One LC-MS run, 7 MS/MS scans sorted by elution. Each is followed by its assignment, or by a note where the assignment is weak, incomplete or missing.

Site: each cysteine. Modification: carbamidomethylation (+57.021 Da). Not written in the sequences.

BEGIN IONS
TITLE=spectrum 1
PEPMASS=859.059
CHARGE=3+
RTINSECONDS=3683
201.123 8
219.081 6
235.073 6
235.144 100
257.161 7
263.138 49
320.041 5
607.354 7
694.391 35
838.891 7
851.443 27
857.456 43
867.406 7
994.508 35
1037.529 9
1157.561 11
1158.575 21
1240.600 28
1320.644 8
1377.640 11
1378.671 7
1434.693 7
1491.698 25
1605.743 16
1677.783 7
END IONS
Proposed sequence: YVISMGSCANGGGYYHYSYAVVR picked at isotope +1
How sure: near certain, 99%
Alternatives: none close
Interpreted peaks: a2 235.144, b2 263.138, y7 857.456, y6 694.391, y8 994.508, y13 1491.698, y14 1605.743, y9 1157.561, y11 1377.640, y10 1320.644, internal IS 201.123, y12 1434.693, y5 607.354, y2-NH3 257.161, y15++ 838.891, internal SM 219.081

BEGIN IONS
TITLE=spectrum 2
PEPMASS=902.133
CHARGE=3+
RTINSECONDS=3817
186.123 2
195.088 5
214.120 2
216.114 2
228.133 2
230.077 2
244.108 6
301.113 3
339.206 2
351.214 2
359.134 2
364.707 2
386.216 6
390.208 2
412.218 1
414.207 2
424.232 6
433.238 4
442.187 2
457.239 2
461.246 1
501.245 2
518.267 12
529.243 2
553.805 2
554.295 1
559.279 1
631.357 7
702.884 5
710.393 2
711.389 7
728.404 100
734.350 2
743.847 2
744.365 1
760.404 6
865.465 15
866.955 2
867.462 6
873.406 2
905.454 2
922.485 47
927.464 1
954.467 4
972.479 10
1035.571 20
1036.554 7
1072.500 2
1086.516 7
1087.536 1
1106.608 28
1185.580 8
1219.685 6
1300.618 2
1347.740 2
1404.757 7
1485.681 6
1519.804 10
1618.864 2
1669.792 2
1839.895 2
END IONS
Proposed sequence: GLGWDTDKVNVN(deam)GGAIAIGHPIGASGAR
How sure: near certain, 99%
Alternatives: none close
Interpreted peaks: y8 728.404, y10 922.485, y12 1106.608, y11 1035.571, y9 865.465, y6 518.267, y17 1519.804, b9 972.479, b11 1185.580, y7 631.357, y16 1404.757, y8-NH3 711.389, b10 1086.516, y17++ 760.404, y13 1219.685, y9-H2O++ 424.232, internal GW 244.108, a4 386.216, b15 1485.681, internal GH 195.088, y16++ 702.884, b9-H2O 954.467, y9++ 433.238, internal N(deam)GGA 301.113, internal GW-CO 216.114, y8-H2O 710.393, y8++ 364.707, y19++ 866.955, internal GWD 359.134, b12 1300.618, b4 414.207, y6-NH3 501.245, y10-NH3 905.454, internal VN-CO 186.123, b8 873.406, y4 390.208, internal VN 214.120, b3 228.133, b19 1839.895, b17 1669.792, y18 1618.864, b15-H2O++ 734.350, y12++ 553.805, b5 529.243, internal N(deam)GG 230.077, y15 1347.740, internal DKVN 457.239, y5 461.246

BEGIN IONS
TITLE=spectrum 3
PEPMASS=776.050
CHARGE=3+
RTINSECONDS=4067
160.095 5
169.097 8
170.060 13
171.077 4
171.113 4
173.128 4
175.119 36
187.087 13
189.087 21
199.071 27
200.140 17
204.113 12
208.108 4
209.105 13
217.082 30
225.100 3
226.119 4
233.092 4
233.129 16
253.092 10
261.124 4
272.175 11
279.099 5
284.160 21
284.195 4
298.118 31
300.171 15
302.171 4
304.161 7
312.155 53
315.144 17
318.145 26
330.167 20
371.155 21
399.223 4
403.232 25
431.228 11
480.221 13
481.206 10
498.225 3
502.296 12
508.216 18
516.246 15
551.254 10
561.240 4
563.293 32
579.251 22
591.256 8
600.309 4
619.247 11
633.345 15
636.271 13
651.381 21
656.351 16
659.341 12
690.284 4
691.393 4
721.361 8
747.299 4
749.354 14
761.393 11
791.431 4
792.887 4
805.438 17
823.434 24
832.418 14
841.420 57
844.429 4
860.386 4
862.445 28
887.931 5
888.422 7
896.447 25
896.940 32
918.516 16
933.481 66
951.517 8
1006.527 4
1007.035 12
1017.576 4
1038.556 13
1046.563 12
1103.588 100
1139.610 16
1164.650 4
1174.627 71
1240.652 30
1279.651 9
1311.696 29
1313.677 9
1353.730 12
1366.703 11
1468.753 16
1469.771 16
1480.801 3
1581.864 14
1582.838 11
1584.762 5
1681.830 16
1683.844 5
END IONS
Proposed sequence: DVLWQ(deam)PGTDHAGIATQMVVER picked at isotope +2
How sure: likely, 70%
Alternatives: DVLWQPGTDHAGIATQMVVER picked at isotope +3, long shot, 20%
Interpreted peaks under the best match: y10 1103.588, y11 1174.627, y8 933.481, y16++ 841.420, y1 175.119, y17-H2O++ 896.940, y12 1311.696, y7 862.445, y3 403.232, internal PGTDHA 579.251, internal PGTD 371.155, internal PGTDH 508.216, y16 1681.830, y12++ 656.351, y5 633.345, y16-H2O++ 832.418, y9 1046.563, y4 502.296, y6 761.393, y2 304.161, y15 1584.762, y7-H2O 844.429, y15++ 792.887

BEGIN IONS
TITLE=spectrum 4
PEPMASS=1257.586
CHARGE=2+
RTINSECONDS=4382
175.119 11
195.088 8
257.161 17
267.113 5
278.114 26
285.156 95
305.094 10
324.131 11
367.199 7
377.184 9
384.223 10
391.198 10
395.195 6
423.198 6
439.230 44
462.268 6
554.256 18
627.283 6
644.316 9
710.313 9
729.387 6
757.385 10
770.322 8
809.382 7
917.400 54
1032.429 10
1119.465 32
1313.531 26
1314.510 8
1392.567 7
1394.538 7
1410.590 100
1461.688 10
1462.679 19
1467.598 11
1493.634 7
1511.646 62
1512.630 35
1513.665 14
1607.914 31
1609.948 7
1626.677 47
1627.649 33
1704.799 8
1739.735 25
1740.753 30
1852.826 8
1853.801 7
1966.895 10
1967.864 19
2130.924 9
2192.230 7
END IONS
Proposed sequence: NGIVYNLLDTPGHSDFSEDTYR picked at isotope +1
How sure: very likely, 85%
Alternatives: NGIVYN(deam)LLDTPGHSDFSEDTYR, long shot, 15%
Interpreted peaks under the best match: y12 1410.590, b3 285.156, y13 1511.646, y7 917.400, y14 1626.677, y3 439.230, y9 1119.465, y11 1313.531, internal YN 278.114, y15 1739.735, y4 554.256, a3 257.161, y1 175.119, b4 384.223, y8 1032.429, b7-NH3 757.385, y17 1966.895, internal YNL 391.198, b6-NH3 644.316, internal VYN 377.184, y16 1852.826, internal GH 195.088, y6 770.322, b4-NH3 367.199, y12-H2O 1392.567, y13-H2O 1493.634

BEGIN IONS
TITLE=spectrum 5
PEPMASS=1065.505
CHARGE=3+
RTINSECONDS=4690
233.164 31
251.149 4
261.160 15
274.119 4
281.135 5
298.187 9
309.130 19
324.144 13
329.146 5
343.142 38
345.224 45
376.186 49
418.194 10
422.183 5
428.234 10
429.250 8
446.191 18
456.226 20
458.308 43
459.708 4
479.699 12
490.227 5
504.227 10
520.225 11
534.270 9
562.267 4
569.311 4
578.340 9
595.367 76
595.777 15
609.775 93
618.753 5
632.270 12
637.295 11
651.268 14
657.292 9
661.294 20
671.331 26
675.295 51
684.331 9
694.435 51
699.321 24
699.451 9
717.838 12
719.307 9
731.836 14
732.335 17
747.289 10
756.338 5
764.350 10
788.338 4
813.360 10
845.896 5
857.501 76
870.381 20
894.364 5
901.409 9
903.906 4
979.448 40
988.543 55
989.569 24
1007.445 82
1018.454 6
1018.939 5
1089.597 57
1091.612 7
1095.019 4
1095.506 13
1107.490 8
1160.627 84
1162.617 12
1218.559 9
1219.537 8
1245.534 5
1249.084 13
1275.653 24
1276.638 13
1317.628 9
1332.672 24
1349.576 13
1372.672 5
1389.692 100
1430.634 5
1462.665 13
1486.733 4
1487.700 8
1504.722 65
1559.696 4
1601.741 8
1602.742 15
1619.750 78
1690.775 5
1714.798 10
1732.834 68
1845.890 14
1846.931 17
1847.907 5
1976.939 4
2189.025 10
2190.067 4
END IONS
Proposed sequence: LFEW(diox)GDGGMPNLILDDGGDATM(ox)FVHLGLR
How sure: likely, 70%
Alternatives: LFEWGDGGM(diox)PNLILDDGGDATM(ox)FVHLGLR, long shot, 10%
Interpreted peaks under the best match: y13 1389.692, y10 1160.627, y15 1619.750, y5 595.367, y16 1732.834, y14 1504.722, y9 1089.597, y8 988.543, y6 694.435, y3 345.224, y4 458.308, internal MPN 343.142, a2 233.164, y11 1275.653, y12 1332.672, internal MPNL 456.226, b2 261.160, y15-H2O iso1 1602.742, b13 1462.665, b12 1349.576, y5-NH3 578.340, y5++ 298.187, y14-NH3 1487.700, y15-H2O 1601.741, b8 894.364, y13-NH3 1372.672, b15 1690.775, internal HL 251.149

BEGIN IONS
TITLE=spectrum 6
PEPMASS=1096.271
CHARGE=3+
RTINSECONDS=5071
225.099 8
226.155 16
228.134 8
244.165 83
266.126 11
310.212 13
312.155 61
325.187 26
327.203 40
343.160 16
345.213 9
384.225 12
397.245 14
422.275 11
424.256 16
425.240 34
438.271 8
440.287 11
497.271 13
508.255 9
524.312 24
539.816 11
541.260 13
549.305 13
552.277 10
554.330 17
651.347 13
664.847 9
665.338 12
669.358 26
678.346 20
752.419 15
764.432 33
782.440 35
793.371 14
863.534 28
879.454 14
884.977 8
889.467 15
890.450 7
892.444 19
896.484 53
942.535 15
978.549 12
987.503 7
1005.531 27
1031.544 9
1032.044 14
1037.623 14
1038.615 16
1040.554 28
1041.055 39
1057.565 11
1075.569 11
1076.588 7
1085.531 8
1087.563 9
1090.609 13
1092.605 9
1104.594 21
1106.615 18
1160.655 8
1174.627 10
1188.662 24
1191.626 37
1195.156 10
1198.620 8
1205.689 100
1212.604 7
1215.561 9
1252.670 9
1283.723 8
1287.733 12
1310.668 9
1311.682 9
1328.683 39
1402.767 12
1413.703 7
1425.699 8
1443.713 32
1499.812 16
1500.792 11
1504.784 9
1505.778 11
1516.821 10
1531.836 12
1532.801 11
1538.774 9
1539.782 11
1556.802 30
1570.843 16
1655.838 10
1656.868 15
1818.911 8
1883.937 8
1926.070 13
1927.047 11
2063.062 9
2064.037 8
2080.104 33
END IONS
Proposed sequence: LGGDPTKINPLVPVDLVIDHSVIVDEFGTPK picked at isotope +2
How sure: near certain, 99%
Alternatives: none close
Interpreted peaks: b12 1205.689, y2 244.165, internal PVD 312.155, b9 896.484, y3-H2O 327.203, y12 1328.683, y19++ iso1 1041.055, y11 1191.626, b8 782.440, internal PVDL 425.240, b8-H2O 764.432, y19 2080.104, y13 1443.713, y14 1556.802, y19++ 1040.554, y9 1005.531, b7 669.358, internal INP 325.187, internal PVDLV 524.312, b12-NH3 1188.662, y10 1104.594, y6 678.346, y8 892.444, b11 1106.615, internal PTKIN 554.330, internal NPLV 424.256, y2-H2O 226.155, b4 343.160, b15-NH3 1499.812, b9-NH3 879.454, y7 793.371, y19-NH3++ 1032.044, b6 541.260, b10++ 497.271, internal PLV 310.212, y5 549.305, b7-H2O 651.347, y4-H2O 384.225, y14-NH3 1539.782, internal PTKI 440.287, y22++ 1195.156, y12++ 664.847, y19-NH3 2063.062, y14-H2O 1538.774, y19-H2O++ 1031.544, y12-H2O iso1 1311.682, y3 345.213, y12-H2O 1310.668, y10-NH3 1087.563, b3 228.134, y16++ 884.977, internal HS 225.099, internal INPL 438.271, y13-H2O 1425.699

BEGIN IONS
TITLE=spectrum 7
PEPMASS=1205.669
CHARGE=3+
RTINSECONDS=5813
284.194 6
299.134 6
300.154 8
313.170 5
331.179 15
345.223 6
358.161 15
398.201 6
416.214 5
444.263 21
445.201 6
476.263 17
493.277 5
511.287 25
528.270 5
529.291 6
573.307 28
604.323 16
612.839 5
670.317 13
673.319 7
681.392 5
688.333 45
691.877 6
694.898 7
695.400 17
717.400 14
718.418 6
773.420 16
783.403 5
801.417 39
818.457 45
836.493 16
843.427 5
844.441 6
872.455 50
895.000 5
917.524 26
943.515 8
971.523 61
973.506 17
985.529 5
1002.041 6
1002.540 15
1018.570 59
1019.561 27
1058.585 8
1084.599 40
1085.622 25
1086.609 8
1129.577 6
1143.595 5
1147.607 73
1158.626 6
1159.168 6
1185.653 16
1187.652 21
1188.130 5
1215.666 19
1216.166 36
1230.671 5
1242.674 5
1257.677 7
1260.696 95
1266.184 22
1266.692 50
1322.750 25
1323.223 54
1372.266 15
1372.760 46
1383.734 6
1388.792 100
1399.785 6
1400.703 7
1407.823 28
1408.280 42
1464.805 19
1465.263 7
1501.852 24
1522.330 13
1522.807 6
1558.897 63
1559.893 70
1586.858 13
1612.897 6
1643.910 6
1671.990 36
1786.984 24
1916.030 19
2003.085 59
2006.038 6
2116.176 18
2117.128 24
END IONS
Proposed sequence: KAMLEDIAVLTGGTVISEDLGIKLETVTLQQLGR picked at isotope +3
How sure: toss-up, 55%
Alternatives: KAMLEDIAVLTGGTVISEDLGIKLETVTLQQ(deam)LGR picked at isotope +2, long shot, 20%; KAMLEDIAVLTGGTVISEDLGIKLETVTLQ(deam)QLGR picked at isotope +2, long shot, 15%
Interpreted peaks under the best match: b9 971.523, b8 872.455, b6 688.333, b10 1084.599, b7 801.417, b5 573.307, b4 444.263, b11 1185.653, a7 773.420, b3 331.179, b6-H2O 670.317, b14-H2O++ 691.877, y3 345.223, b16 1612.897, b12 1242.674, b7-H2O 783.403, b3-H2O 313.170, b12-H2O++ 612.839

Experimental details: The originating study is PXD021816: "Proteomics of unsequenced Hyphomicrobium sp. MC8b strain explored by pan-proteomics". This one is from Hyphomicrobium sp. MC8b. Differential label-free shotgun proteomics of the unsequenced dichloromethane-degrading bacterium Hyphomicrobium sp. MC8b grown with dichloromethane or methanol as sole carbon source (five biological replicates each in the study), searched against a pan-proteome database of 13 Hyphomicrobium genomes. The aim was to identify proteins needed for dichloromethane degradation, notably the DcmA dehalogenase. Sample conditions: strain: MC8b; material: cells; medium: mineral minimal medium; time: exponential phase; genome: PRJEB40967. The peptides result from digestion with trypsin. Instrument = Q Exactive HF.